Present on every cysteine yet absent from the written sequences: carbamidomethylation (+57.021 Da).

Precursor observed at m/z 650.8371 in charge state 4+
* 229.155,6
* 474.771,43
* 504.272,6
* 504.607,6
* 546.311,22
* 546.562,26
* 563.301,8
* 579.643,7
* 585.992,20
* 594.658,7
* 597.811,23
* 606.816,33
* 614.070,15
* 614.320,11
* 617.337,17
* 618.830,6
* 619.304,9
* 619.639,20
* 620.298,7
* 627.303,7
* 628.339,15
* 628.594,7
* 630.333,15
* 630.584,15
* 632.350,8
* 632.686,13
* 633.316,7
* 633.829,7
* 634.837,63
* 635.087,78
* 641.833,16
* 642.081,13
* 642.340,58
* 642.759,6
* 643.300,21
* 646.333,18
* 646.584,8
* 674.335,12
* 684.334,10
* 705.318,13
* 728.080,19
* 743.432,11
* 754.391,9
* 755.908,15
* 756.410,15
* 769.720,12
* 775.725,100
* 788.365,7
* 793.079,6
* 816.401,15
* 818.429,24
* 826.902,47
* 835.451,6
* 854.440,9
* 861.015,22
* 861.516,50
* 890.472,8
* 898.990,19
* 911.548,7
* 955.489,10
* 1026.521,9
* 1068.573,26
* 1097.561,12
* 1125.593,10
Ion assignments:
y9²⁺	474.771
y16³⁺	579.643
y22⁴⁺	614.070
y22⁴⁺ 13C	614.320
y12²⁺	617.337
precursor-CH4SO⁴⁺	634.837
precursor-CH4SO⁴⁺ 13C	635.087
precursor-H2O⁴⁺	646.333
precursor-NH3⁴⁺	646.584
b11²⁺	684.334
y21³⁺	775.725
b22³⁺	818.429
b14²⁺	826.902
y8	835.451
Interpretation: FKSSREELM(ox)KDIGDLSKKISGSE
Confidence in the match: 0.90
Modified residues: oxidation on M9
Formula: C110H186N30O40S
Calculated mass: 2599.3163 Da
Error: +1.1 ppm
Matched intensity: 38%
Backbone bonds with an ion: 7 of 22
Residues the ladder does not order: S3-E7, L8-D11, I12-D14, S16-S22

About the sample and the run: The sample under study is from Chlamydomonas reinhardtii. Conditions of this sample: run type: fraction series; strain: UTEX 90; material: whole-cell native extract; treatment: DSSO crosslinking (0.5 mM, 1 hour); extract: size exclusion chromatography fraction of native extract; fraction: SEC fraction 16. Protein cleavage by chymotrypsin. How were the spectra acquired? On Orbitrap Fusion Lumos, using CID.